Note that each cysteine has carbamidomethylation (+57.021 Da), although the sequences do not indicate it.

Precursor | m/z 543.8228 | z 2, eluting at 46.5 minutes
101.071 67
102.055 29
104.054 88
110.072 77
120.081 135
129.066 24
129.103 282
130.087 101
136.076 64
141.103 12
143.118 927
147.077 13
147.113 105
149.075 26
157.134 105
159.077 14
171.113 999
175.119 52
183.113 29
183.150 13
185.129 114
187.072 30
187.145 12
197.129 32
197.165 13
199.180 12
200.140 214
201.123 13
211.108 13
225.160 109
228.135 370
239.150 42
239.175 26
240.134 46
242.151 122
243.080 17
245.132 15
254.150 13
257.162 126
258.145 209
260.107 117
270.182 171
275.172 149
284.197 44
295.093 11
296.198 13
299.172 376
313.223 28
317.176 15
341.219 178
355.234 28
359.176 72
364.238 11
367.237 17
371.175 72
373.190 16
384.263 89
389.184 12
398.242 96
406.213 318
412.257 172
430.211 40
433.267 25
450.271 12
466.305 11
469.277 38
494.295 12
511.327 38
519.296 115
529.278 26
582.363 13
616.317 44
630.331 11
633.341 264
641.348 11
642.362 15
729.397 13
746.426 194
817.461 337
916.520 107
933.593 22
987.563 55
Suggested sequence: VAVAINIMQK
Probability: 99%
Could also be: -
Monoisotopic mass: 1085.6267 Da | Precursor error: +4.0 ppm | Intensity explained: 83% | Bond coverage: 9 of 9 | Neutral mass: 1085.631 Da
Peak assignments: 101.071 [immonium Q] | 104.054 [immonium M] | 129.103 [y1-H2O] | 130.087 [y1-NH3] | 143.118 [a2] | 147.113 [y1] | 157.134 [internal AI-CO] | 171.113 [b2] | 185.129 [internal AI] | 200.140 [internal IN-CO] | 228.135 [internal IN] | 242.151 [internal AVA] | 245.132 [internal IM] | 257.162 [y2-H2O] | 258.145 [y2-NH3] | 260.107 [internal MQ] | 270.182 [b3] | 275.172 [y2] | 284.197 [internal VAI] | 299.172 [internal AIN] | 313.223 [a4] | 317.176 [y5^2+] | 341.219 [b4] | 355.234 [internal AVAI] | 359.176 [internal NIM] | 373.190 [internal IMQ] | 389.184 [y3-NH3] | 398.242 [internal VAIN] | 406.213 [y3] | 412.257 [internal AINI] | 519.296 [y4] | 616.317 [y5-NH3] | 633.341 [y5] | 729.397 [y6-NH3] | 746.426 [y6] | 817.461 [y7] | 916.520 [y8] | 987.563 [y9]

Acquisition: Sample conditions: material: cell pellet. Proteolysis was carried out with trypsin. Note that the instrument was Q Exactive.